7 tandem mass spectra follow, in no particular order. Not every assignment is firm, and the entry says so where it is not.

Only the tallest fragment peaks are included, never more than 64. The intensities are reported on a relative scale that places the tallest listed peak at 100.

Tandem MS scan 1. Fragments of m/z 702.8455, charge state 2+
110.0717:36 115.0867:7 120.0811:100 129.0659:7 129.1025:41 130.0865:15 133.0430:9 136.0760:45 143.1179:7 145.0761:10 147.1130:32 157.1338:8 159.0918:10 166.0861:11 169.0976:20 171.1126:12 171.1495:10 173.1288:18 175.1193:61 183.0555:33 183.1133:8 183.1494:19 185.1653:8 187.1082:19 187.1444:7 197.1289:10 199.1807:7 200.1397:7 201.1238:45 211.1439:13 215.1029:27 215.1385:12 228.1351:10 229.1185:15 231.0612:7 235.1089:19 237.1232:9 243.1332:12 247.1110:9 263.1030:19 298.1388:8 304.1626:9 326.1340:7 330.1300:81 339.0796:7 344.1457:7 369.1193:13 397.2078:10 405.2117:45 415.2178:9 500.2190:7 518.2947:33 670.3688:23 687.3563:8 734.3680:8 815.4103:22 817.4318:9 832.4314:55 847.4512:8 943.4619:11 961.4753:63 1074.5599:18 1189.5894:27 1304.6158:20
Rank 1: none found

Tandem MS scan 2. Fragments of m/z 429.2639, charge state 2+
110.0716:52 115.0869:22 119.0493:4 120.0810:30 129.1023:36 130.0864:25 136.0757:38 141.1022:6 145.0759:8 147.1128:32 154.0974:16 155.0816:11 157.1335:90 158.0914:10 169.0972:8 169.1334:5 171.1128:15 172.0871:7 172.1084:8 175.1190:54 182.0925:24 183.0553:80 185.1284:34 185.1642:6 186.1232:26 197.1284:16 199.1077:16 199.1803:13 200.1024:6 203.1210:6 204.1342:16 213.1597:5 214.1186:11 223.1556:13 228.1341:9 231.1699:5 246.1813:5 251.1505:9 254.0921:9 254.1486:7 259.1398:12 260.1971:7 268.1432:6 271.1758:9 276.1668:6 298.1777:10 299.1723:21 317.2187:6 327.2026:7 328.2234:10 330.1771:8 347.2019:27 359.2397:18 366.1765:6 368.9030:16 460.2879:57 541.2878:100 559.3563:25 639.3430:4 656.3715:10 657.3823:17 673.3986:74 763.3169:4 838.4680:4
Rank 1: ALNVLATR
Probability: 0.95
Fragment annotation:
175.1190: y_1
276.1668: y_2
347.2019: y_3
460.2879: y_4
559.3563: y_5
673.3986: y_6
185.1284: b_2
299.1723: b_3
158.0914: y_1-NH3
259.1398: y_2-NH3
330.1771: y_3-NH3
656.3715: y_6-NH3
157.1335: a_2
271.1758: a_3
327.2026: internal-LNV

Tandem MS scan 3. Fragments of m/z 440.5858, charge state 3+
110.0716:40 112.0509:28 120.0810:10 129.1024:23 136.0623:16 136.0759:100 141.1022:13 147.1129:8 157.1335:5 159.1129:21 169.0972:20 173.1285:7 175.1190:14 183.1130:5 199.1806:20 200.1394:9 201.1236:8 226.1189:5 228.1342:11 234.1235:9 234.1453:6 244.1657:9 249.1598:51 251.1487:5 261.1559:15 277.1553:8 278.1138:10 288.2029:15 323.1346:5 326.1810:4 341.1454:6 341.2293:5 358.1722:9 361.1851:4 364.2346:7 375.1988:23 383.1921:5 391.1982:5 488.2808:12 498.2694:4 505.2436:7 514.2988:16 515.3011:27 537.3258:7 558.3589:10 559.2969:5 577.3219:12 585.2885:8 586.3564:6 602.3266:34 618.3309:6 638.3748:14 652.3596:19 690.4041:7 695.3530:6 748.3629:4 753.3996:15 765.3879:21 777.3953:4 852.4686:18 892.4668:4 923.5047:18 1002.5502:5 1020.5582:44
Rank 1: no peptide assigned

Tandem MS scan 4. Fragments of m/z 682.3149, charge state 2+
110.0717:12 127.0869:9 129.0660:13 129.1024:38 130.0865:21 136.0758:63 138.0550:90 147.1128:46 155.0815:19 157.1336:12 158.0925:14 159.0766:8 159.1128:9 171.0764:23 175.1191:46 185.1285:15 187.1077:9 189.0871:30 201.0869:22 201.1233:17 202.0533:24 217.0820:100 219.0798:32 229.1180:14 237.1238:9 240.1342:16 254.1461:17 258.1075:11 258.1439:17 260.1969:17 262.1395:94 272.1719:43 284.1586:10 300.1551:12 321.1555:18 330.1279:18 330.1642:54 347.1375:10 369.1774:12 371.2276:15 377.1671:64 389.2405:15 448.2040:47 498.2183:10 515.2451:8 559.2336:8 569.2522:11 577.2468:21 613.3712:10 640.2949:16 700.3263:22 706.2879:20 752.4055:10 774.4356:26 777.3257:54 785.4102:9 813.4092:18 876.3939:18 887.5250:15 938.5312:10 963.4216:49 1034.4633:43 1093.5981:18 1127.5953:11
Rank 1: VETVDNDDSELK
Probability: 0.70
Fragment annotation:
147.1128: y_1
260.1969: y_2
389.2405: y_3
1034.4633: y_9
229.1180: b_2
330.1642: b_3
129.1024: y_1-H2O
130.0865: y_1-NH3
371.2276: y_3-H2O
640.2949: b_6-H2O
201.1233: a_2

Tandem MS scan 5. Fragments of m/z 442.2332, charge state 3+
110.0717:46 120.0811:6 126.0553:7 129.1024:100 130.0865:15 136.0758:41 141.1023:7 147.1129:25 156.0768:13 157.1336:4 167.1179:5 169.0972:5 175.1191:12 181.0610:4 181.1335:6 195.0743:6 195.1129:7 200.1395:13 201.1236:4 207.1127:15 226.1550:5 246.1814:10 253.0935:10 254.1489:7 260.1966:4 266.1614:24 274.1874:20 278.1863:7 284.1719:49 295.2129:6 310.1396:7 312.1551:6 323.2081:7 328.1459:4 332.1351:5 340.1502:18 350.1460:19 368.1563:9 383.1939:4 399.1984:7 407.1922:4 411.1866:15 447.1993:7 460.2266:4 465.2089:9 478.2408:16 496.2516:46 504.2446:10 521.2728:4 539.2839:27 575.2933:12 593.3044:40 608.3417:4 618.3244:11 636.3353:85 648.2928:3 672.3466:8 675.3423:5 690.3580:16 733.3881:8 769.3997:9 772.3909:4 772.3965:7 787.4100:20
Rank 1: unassigned

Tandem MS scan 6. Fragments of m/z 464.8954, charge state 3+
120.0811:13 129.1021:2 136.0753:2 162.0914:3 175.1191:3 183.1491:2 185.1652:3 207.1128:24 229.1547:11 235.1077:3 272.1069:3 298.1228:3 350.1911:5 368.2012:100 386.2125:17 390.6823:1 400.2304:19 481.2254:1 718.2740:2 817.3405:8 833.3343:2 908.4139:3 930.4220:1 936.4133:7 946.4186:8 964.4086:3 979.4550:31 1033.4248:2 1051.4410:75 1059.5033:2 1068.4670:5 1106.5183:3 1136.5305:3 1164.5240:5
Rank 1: no peptide assigned

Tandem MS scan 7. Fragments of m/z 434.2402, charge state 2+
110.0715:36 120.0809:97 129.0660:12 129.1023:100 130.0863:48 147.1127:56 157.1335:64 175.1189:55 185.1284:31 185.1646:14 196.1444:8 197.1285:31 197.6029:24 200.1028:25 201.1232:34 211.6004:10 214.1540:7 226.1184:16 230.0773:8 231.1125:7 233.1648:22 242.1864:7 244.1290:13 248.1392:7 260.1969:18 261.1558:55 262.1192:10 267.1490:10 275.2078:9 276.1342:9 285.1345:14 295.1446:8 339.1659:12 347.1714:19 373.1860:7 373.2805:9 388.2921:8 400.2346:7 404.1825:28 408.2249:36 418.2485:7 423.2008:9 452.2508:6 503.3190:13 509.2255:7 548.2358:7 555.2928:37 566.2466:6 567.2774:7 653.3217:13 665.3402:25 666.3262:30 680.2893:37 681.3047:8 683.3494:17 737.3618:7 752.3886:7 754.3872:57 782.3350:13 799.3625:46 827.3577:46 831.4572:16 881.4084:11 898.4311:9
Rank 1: IAQFFNK
Probability: 0.98
Fragment annotation:
147.1127: y_1
261.1558: y_2
408.2249: y_3
555.2928: y_4
683.3494: y_5
754.3872: y_6
185.1284: b_2
129.1023: y_1-H2O
130.0863: y_1-NH3
244.1290: y_2-NH3
666.3262: y_5-NH3
737.3618: y_6-NH3
157.1335: a_2
347.1714: internal-AQF
423.2008: internal-QFF
120.0809: F immonium

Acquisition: Organisms in this study: Spodoptera frugiperda and Trichoplusia ni. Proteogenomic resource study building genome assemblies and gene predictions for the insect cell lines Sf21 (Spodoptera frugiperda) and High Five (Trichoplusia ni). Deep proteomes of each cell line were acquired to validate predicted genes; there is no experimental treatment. Digest: trypsin. Note that fragments of known charge are reported as if singly charged.